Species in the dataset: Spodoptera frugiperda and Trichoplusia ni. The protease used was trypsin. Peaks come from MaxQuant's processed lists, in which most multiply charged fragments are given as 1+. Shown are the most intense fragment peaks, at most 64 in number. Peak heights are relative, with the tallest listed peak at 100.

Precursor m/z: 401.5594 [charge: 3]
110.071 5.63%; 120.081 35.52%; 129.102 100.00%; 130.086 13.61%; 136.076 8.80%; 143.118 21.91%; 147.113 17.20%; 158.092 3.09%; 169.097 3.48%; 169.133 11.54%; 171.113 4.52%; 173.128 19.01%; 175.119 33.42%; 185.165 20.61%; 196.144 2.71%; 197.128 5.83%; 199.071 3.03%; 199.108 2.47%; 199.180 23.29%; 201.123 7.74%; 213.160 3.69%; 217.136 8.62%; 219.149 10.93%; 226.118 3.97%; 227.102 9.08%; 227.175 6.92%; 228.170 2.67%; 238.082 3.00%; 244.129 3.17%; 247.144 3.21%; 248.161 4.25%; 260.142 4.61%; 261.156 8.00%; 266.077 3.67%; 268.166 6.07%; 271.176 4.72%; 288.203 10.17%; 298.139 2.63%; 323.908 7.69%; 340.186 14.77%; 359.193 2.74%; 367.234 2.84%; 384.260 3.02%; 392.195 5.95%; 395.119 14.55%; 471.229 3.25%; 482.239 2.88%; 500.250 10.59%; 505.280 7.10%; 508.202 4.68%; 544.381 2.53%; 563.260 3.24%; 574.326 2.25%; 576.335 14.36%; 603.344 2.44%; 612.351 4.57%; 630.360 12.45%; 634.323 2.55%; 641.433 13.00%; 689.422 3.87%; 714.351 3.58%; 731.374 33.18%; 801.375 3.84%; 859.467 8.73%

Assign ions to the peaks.
147.11  y1 +K
261.16  y2 +N
392.20  y3 +M
505.28  y4 +L
634.32  y5 +E
731.37  y6 +P
859.47  y7 +K
213.16  b2 +VL
129.10  y1-H2O
130.09  y1-NH3
244.13  y2-NH3
714.35  y6-NH3
185.17  a2
340.19  int(PEL)
471.23  int(PELM)

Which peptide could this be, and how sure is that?
  VLMKPELMNK | high

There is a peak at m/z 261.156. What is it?
At m/z 261.156 the ion is y2, which denotes the last 2 residues (NK), charge 1+.